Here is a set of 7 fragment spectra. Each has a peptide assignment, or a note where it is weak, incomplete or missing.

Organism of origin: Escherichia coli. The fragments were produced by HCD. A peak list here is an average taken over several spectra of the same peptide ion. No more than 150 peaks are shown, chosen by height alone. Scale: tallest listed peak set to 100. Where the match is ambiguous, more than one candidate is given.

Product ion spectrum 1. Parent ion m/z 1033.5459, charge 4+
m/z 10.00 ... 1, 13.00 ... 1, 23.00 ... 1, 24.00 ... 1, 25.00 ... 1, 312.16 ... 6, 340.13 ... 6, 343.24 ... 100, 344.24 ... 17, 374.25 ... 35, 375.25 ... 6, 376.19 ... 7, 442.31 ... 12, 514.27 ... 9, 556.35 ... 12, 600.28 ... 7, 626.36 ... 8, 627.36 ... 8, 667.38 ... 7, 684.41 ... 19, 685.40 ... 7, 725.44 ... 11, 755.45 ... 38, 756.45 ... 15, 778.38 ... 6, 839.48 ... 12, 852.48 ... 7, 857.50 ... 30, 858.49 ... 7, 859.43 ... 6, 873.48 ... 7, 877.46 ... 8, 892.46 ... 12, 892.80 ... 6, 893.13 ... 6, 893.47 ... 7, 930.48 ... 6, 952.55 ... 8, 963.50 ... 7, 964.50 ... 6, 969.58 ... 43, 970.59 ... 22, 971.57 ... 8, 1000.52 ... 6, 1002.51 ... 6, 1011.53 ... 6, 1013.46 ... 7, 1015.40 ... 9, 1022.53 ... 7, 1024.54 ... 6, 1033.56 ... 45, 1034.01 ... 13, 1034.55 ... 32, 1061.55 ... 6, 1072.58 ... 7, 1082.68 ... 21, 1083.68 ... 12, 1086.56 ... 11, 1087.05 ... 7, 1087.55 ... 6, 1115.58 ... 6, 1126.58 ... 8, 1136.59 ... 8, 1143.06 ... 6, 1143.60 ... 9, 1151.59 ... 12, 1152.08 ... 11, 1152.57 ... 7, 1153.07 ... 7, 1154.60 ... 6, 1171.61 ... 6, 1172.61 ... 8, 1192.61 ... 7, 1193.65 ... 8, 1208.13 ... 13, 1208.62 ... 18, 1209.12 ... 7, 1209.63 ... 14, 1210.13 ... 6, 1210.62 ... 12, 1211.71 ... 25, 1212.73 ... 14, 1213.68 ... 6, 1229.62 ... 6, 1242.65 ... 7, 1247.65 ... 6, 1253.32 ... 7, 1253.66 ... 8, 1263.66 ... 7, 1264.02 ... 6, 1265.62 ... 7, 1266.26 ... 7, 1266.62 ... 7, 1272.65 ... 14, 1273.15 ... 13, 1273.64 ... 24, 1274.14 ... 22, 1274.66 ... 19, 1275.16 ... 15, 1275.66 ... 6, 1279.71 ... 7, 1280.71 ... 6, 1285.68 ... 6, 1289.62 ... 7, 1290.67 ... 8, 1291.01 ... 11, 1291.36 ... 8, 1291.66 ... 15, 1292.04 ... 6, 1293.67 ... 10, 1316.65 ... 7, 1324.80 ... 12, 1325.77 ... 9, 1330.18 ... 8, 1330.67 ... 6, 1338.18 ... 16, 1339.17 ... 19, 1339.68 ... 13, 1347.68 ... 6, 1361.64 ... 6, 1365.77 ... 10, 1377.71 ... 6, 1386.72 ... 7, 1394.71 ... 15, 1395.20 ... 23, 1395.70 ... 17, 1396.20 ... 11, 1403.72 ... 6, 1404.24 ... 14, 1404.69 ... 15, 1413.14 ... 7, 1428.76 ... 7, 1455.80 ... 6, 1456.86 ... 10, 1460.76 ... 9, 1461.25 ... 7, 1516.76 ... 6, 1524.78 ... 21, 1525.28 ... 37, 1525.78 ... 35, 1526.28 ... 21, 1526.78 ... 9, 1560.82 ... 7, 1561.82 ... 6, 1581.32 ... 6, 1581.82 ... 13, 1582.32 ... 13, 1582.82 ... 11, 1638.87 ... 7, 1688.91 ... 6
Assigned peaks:
343.24,y3+
442.31,y4+
556.35,y5+
684.41,y6+
755.45,y7+
969.58,y9+
1082.68,y10+
1211.71,y11+
1324.80,y12+
1253.32,y35+++
374.25,b3+
778.38,b7+
877.46,b8+
1560.82,b15+
1688.91,b16+
1274.66,b24++
1460.76,b27++
1581.82,b29++
1192.61,b33+++
1263.66,b35+++
667.38,y6-NH3+
839.48,y8-NH3+
952.55,y9-NH3+
1136.59,y20-NH3++
859.43,b8-H2O+
1330.18,b25-NH3++
1516.76,b28-NH3++
1033.56,precursor++++
344.24,y3+ iso1
375.25,b3+ iso1
756.45,y7+ iso1
970.59,y9+ iso1
1083.68,y10+ iso1
1212.73,y11+ iso1
1253.66,y35+++ iso1
1275.16,b24++ iso1
1275.66,b24++ iso2
1330.67,b25-NH3++ iso1
1461.25,b27++ iso1
1561.82,b15+ iso1
1582.32,b29++ iso1
1582.82,b29++ iso2
First choice: LFLMSDAVTAGLRGQKPGEGYN[Deamidated]IQQMLEILTAQNVPVK
Certainty: 0.90
PTMs: deamidation on N22

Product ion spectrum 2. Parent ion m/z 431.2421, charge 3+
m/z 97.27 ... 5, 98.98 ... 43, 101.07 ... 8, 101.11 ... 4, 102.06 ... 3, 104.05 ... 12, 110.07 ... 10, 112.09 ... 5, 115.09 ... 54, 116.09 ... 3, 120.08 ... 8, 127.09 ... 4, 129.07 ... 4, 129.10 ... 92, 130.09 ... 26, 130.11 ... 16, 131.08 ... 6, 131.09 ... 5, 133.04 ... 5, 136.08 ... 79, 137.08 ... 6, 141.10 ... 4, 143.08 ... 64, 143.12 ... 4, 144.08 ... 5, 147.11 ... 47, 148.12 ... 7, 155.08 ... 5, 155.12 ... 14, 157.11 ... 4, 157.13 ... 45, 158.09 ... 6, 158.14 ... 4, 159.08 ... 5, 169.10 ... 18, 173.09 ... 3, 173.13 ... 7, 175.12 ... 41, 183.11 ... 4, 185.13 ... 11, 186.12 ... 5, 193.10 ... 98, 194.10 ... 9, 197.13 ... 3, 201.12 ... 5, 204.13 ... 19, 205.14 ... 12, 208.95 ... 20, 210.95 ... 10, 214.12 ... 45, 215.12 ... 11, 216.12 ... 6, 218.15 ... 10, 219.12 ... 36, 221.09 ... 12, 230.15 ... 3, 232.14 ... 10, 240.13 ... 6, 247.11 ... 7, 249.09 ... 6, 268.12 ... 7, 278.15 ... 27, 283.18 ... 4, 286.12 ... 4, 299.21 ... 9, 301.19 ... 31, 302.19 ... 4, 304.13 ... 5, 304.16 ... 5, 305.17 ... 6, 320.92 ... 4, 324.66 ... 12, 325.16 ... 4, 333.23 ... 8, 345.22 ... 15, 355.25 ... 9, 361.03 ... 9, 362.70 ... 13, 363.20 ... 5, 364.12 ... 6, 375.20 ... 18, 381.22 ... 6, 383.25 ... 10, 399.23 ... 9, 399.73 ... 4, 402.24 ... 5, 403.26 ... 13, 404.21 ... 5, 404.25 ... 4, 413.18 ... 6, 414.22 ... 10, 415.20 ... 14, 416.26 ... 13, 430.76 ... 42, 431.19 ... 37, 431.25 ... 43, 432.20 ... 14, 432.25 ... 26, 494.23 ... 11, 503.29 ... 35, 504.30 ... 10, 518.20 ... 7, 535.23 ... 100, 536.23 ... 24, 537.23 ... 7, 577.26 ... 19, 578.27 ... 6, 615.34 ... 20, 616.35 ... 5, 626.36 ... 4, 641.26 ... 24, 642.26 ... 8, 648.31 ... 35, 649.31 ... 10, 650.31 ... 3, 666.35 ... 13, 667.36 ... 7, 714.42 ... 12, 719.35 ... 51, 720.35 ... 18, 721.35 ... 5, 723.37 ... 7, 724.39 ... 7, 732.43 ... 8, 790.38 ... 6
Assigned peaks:
175.12,y1+
232.14,y2+
345.22,y3+
416.26,y4+
503.29,y5+
666.35,y6+
723.37,y7+
129.10,b2++
626.36,b6+
157.11,y1-H2O+
158.09,y1-NH3+
399.23,y4-NH3+
305.17,b6-NH3++
101.11,a1+
112.09,imm. R-NH3
136.08,imm. Y
137.08,imm. Y iso1
504.30,y5+ iso1
667.36,y6+ iso1
First choice: KKTNPGYSAIGR
Certainty: 0.99
PTMs: none

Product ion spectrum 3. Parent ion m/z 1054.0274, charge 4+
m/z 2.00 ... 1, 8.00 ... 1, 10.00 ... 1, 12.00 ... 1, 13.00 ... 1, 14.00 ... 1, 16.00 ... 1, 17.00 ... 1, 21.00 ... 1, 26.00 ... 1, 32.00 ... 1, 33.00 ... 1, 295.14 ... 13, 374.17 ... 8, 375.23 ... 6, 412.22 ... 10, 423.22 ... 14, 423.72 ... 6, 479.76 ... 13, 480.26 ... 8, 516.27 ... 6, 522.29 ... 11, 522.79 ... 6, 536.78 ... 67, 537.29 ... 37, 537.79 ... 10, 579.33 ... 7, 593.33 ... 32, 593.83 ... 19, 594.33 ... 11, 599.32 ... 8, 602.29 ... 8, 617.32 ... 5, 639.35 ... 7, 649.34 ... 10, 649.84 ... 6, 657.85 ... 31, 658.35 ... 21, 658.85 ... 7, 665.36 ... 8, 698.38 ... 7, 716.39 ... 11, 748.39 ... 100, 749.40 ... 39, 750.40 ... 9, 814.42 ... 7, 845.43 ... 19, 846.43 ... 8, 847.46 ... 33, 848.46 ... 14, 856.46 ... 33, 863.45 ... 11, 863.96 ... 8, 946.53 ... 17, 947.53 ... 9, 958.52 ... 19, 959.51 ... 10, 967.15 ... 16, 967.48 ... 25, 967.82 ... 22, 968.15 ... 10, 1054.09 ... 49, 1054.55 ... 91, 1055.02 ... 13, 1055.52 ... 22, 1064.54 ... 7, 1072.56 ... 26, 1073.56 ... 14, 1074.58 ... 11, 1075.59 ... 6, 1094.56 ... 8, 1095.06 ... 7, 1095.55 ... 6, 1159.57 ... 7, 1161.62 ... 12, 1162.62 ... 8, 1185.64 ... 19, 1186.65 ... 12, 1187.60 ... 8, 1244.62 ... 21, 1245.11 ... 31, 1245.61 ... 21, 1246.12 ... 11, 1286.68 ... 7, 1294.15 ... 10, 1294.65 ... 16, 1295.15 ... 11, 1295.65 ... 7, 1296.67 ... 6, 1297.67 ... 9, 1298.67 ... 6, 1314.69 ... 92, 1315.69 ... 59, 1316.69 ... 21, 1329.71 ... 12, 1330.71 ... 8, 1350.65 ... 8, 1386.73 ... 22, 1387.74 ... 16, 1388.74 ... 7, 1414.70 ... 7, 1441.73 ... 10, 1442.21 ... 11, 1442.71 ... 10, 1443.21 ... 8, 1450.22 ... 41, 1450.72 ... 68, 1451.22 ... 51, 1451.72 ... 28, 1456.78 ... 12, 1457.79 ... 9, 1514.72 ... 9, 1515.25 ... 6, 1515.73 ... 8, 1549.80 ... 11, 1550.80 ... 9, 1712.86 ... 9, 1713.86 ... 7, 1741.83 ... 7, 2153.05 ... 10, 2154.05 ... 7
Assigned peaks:
375.23,y3+
522.29,y4+
748.39,y6+
847.46,y7+
946.53,y8+
1161.62,y10+
1329.71,y12+
665.36,y12++
1386.73,y13+
1549.80,y14+
1712.86,y15+
1094.56,y19++
1244.62,y22++
1294.15,y23++
1450.22,y26++
967.15,y26+++
516.27,b5+
617.32,b6+
716.39,b7+
845.43,b8+
423.22,b8++
958.52,b9+
479.76,b9++
1072.56,b10+
536.78,b10++
1185.64,b11+
593.33,b11++
1314.69,b12+
657.85,b12++
863.45,b16++
698.38,b7-H2O+
1297.67,b12-NH3+
649.34,b12-NH3++
1286.68,a12+
374.17,internal-PEF
412.22,internal-PSQV
602.29,internal-PEFVE
423.72,b8++ iso1
480.26,b9++ iso1
537.29,b10++ iso1
537.79,b10++ iso2
593.83,b11++ iso1
594.33,b11++ iso2
649.84,b12-NH3++ iso1
658.35,b12++ iso1
658.85,b12++ iso2
749.40,y6+ iso1
750.40,y6+ iso2
846.43,b8+ iso1
848.46,y7+ iso1
863.96,b16++ iso1
947.53,y8+ iso1
959.51,b9+ iso1
967.48,y26+++ iso1
967.82,y26+++ iso2
968.15,y26+++ iso3
1073.56,b10+ iso1
1074.58,b10+ iso2
1075.59,b10+ iso3
1095.06,y19++ iso1
1095.55,y19++ iso2
1162.62,y10+ iso1
1186.65,b11+ iso1
1245.11,y22++ iso1
1245.61,y22++ iso2
1246.12,y22++ iso3
1294.65,y23++ iso1
1295.15,y23++ iso2
1295.65,y23++ iso3
1298.67,b12-NH3+ iso1
1315.69,b12+ iso1
1316.69,b12+ iso2
1330.71,y12+ iso1
1387.74,y13+ iso1
1388.74,y13+ iso2
1450.72,y26++ iso1
1451.22,y26++ iso2
1451.72,y26++ iso3
1550.80,y14+ iso1
1713.86,y15+ iso1
First choice: LHGAHTVELNLEPSQVGNEFAEKYYGPASQVVPEFVEK
Certainty: 0.99
PTMs: none

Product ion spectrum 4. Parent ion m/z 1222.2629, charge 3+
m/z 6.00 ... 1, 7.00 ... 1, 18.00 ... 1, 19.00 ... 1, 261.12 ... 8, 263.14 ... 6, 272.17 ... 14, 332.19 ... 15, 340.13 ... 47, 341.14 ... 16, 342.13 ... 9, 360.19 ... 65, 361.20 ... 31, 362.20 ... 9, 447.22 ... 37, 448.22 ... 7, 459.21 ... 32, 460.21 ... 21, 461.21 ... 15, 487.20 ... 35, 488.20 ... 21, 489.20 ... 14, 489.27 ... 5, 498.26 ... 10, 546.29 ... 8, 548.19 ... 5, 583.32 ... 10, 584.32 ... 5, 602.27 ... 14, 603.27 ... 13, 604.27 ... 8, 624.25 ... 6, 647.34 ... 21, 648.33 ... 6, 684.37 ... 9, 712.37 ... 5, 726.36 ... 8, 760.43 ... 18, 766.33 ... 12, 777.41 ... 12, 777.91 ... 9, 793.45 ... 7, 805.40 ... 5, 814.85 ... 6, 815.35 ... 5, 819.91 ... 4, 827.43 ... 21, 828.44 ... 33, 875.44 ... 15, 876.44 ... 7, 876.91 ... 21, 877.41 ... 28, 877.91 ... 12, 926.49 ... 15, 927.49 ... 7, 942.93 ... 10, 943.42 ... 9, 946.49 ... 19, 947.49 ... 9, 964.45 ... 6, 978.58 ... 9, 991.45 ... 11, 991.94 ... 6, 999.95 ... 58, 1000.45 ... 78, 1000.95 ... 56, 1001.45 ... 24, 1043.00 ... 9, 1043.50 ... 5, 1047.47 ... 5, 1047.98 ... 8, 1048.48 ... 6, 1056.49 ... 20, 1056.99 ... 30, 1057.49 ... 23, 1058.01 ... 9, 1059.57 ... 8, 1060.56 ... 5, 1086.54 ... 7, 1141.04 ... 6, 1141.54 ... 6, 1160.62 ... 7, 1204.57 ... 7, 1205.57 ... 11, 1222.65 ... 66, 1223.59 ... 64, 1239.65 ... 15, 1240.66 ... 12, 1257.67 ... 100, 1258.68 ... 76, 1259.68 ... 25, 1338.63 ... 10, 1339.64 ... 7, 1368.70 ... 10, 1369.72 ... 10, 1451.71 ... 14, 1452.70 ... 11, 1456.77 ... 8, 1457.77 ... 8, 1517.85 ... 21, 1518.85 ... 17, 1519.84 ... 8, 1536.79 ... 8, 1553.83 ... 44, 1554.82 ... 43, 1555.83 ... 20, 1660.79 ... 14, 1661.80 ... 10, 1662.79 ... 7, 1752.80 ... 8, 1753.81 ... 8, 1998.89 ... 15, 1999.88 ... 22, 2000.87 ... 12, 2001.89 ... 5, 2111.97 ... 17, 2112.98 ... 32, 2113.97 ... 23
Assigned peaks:
332.19,y3+
447.22,y4+
546.29,y5+
647.34,y6+
760.43,y7+
875.44,y8+
946.49,y9+
1059.57,y10+
1160.62,y11+
1257.67,y12+
1456.77,y14+
1553.83,y15+
777.41,y15++
1086.54,b9+
1338.63,b11+
1451.71,b12+
726.36,b12++
1752.80,b14+
876.91,b14++
1998.89,b16+
999.95,b16++
2111.97,b17+
1056.49,b17++
1204.57,b20++
1239.65,y12-H2O+
1368.70,y13-NH3+
684.37,y13-H2O++
1536.79,y15-NH3+
1047.98,b17-NH3++
498.26,internal-PTLAD
548.19,internal-WDMD
448.22,y4+ iso1
648.33,y6+ iso1
777.91,y15++ iso1
876.44,y8+ iso1
877.41,b14++ iso1
877.91,b14++ iso2
947.49,y9+ iso1
1000.45,b16++ iso1
1000.95,b16++ iso2
1001.45,b16++ iso3
1048.48,b17-NH3++ iso1
1056.99,b17++ iso1
1057.49,b17++ iso2
1058.01,b17++ iso3
1060.56,y10+ iso1
1240.66,y12-H2O+ iso1
1258.68,y12+ iso1
1259.68,y12+ iso2
1339.64,b11+ iso1
1369.72,y13-NH3+ iso1
1452.70,b12+ iso1
1457.77,y14+ iso1
1554.82,y15+ iso1
1555.83,y15+ iso2
1753.81,b14+ iso1
1999.88,b16+ iso1
2000.87,b16+ iso2
2001.89,b16+ iso3
2112.98,b17+ iso1
2113.97,b17+ iso2
First choice: LAWSYQTVHHDLWDMDLPAQPTLADITVN[Deamidated]GQK
Certainty: 0.99
PTMs: deamidation on N29

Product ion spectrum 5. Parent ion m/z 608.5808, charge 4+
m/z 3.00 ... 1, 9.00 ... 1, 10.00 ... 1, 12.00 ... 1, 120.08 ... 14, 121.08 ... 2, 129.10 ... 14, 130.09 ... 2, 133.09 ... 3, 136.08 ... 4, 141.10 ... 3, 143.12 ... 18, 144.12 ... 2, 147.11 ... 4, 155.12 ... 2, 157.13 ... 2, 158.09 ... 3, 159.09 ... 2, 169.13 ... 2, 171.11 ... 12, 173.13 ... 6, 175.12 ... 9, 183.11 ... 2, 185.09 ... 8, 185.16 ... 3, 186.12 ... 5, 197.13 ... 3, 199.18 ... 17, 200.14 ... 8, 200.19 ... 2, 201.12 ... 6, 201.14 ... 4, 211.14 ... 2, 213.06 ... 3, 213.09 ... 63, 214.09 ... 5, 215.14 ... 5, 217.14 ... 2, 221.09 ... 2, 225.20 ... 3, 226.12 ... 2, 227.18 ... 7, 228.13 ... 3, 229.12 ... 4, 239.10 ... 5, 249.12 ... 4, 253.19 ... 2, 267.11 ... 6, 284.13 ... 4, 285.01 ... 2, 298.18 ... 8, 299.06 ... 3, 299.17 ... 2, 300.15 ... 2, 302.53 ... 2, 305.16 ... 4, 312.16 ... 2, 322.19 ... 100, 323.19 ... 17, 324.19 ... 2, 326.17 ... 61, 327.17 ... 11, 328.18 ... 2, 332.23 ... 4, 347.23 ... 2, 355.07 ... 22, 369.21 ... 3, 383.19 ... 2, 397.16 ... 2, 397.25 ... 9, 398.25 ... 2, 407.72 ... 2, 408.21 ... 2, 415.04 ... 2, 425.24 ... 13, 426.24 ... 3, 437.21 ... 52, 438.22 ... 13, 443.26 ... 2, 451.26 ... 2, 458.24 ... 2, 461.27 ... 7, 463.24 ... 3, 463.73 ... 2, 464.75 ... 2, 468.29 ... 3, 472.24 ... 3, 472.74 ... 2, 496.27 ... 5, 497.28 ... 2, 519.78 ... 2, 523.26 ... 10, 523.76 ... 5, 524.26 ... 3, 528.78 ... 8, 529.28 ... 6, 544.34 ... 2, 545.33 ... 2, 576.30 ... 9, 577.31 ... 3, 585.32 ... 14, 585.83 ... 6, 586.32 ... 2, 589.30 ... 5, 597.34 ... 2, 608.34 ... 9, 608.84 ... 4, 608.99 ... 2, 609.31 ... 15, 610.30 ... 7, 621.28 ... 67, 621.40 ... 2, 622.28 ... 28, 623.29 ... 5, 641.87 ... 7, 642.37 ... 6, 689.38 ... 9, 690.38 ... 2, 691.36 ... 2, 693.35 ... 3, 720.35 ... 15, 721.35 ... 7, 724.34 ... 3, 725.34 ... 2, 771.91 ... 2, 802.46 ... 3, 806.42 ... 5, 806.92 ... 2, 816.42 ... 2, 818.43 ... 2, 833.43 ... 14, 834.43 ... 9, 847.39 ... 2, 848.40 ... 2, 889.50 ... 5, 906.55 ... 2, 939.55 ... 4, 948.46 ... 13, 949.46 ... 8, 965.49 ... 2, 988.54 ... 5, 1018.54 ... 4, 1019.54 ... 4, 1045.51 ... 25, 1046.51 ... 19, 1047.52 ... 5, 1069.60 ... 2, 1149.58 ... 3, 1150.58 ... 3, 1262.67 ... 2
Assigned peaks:
147.11,y1+
332.23,y3+
461.27,y4+
576.30,y5+
689.38,y6+
802.46,y7+
889.50,y8+
1018.54,y9+
1149.58,y10+
1262.67,y11+
519.78,y18++++
227.18,b2+
464.75,b8++
585.32,b10++
641.87,b11++
771.91,b13++
129.10,y1-H2O+
130.09,y1-NH3+
443.26,y4-H2O+
806.42,b14-H2O++
199.18,a2+
200.19,a2+ iso1
577.31,y5+ iso1
585.83,b10++ iso1
586.32,b10++ iso2
642.37,b11++ iso1
690.38,y6+ iso1
806.92,b14-H2O++ iso1
1019.54,y9+ iso1
1150.58,y10+ iso1
First choice: LLEINHAHLQLMESLLDEGKK
Certainty: 0.90
PTMs: none

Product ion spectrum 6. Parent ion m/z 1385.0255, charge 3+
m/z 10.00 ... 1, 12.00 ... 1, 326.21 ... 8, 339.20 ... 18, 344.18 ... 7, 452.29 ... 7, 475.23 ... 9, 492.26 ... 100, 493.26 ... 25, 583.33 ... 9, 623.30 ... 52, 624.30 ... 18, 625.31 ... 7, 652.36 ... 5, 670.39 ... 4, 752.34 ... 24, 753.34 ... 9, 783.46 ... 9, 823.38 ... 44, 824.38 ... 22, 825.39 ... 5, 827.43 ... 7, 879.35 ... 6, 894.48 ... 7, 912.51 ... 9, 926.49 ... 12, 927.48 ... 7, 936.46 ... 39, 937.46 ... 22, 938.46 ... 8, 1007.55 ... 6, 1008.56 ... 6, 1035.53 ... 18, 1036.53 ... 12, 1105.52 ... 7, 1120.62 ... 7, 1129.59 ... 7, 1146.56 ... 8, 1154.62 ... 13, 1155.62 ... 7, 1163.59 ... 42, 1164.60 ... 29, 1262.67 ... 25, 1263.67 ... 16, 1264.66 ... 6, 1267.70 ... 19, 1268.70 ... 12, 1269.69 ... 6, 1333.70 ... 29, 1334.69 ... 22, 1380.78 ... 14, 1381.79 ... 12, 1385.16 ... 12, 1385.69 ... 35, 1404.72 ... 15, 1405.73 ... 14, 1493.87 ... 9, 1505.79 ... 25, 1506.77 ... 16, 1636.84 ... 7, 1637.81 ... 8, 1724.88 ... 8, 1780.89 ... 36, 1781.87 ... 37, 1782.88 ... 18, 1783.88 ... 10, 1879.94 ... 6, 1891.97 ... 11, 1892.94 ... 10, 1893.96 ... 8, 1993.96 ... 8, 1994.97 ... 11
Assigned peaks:
492.26,y4+
623.30,y5+
752.34,y6+
823.38,y7+
936.46,y8+
1035.53,y9+
1163.59,y10+
1262.67,y11+
1333.70,y12+
1404.72,y13+
1505.79,y14+
1636.84,y15+
1780.89,y17+
1879.94,y18+
1994.97,y19+
783.46,b7+
912.51,b8+
1154.62,b10+
1267.70,b11+
1380.78,b12+
1493.87,b13+
475.23,y4-NH3+
1146.56,y10-NH3+
339.20,internal-PIQ
452.29,internal-PIQL
652.36,internal-PIQLAE
493.26,y4+ iso1
624.30,y5+ iso1
625.31,y5+ iso2
753.34,y6+ iso1
824.38,y7+ iso1
825.39,y7+ iso2
937.46,y8+ iso1
938.46,y8+ iso2
1036.53,y9+ iso1
1155.62,b10+ iso1
1164.60,y10+ iso1
1263.67,y11+ iso1
1264.66,y11+ iso2
1268.70,b11+ iso1
1269.69,b11+ iso2
1334.69,y12+ iso1
1381.79,b12+ iso1
1405.73,y13+ iso1
1506.77,y14+ iso1
1781.87,y17+ iso1
1782.88,y17+ iso2
1783.88,y17+ iso3
First choice: LFPIQLAENQLLLDDSYNAN[Deamidated]VGSMTAAVQVLAEMPGYR
Certainty: 0.50
Not ruled out: LFPIQLAENQLLLDDSYN[Deamidated]ANVGSMTAAVQVLAEMPGYR (prob. 0.45)
Localization is not certain.

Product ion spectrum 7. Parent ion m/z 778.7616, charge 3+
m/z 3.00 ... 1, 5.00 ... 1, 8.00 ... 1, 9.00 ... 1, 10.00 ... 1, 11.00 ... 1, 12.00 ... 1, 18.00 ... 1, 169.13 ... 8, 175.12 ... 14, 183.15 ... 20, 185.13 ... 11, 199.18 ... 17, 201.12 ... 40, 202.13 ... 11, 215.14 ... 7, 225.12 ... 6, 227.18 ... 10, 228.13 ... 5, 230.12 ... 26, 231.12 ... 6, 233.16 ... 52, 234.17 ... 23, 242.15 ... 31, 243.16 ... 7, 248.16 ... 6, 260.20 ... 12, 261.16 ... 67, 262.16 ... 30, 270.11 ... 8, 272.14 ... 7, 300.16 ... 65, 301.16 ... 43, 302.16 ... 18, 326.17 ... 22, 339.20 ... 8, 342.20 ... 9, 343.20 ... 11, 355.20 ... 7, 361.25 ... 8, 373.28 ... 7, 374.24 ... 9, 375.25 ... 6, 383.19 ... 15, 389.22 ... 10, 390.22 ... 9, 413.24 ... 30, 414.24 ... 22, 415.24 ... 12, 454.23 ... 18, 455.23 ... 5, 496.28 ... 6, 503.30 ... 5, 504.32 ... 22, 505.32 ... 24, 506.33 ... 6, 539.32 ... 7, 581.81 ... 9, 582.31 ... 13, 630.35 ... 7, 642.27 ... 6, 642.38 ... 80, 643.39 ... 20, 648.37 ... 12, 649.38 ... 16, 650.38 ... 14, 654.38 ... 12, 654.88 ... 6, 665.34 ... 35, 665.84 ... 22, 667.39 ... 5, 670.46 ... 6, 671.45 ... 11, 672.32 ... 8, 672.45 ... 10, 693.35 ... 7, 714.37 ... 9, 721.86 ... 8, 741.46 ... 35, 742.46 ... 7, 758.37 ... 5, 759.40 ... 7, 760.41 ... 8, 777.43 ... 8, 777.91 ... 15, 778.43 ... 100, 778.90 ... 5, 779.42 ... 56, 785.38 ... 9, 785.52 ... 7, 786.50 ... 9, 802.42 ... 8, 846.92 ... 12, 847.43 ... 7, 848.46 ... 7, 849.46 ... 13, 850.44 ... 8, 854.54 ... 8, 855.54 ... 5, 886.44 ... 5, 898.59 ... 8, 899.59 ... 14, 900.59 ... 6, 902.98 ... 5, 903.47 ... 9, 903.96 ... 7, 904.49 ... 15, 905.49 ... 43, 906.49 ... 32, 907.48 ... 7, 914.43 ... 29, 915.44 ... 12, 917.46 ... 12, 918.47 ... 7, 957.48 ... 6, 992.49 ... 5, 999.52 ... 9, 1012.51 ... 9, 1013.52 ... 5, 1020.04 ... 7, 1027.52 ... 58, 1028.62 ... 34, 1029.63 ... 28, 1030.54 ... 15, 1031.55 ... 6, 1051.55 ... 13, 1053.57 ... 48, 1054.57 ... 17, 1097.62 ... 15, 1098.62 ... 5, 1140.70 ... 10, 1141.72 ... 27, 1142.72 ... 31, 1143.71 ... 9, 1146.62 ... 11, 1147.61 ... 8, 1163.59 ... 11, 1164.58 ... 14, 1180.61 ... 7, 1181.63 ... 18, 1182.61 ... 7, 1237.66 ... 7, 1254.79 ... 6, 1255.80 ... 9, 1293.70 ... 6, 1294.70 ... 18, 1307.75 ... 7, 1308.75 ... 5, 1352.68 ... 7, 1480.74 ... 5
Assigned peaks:
260.20,y2+
373.28,y3+
642.38,y6+
741.46,y7+
854.54,y8+
1097.62,y10+
1307.75,y12+
654.38,y12++
672.32,b6+
785.38,b7+
914.43,b8+
1027.52,b9+
1237.66,b11+
1352.68,b12+
1480.74,b13+
886.44,a8+
999.52,a9+
643.39,y6+ iso1
654.88,y12++ iso1
742.46,y7+ iso1
855.54,y8+ iso1
915.44,b8+ iso1
1098.62,y10+ iso1
1308.75,y12+ iso1
First choice: KGENGWLEIPIDQLVPGDIIK
Certainty: 0.99
PTMs: none